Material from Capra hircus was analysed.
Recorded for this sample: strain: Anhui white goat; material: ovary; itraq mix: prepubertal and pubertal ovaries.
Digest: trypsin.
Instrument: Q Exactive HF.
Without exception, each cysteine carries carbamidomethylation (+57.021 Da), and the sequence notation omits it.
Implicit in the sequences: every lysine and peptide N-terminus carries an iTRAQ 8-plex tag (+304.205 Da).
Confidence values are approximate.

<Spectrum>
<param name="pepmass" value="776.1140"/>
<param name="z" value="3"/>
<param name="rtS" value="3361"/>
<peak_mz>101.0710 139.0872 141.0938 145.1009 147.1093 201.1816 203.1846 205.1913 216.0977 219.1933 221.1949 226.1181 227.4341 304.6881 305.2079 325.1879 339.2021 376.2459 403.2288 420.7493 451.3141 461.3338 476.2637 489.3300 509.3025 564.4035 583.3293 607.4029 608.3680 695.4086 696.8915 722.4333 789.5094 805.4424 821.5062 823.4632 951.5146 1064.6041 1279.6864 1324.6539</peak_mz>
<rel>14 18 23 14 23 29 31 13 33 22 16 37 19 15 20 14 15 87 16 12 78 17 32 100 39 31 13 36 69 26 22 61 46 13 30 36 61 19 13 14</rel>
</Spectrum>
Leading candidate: GFVSQQLTNLLVN[+0.9840]GVK (0.90)
Formula: C91[13C]14H176N26[15N]2O30 | Error: -13.6 ppm | Bonds covered: 11 of 15 | Observed mass: 2325.320 Da
Peak identities: y1 = 451.3141, y3 = 607.4029, y4 = 722.4333, y5 = 821.5062, b2 = 509.3025, b3 = 608.3680, b4 = 695.4086, b5 = 823.4632, b6 = 951.5146, b7 = 1064.6041, b9 = 1279.6864, b5-H2O = 805.4424, imm. Q = 101.0710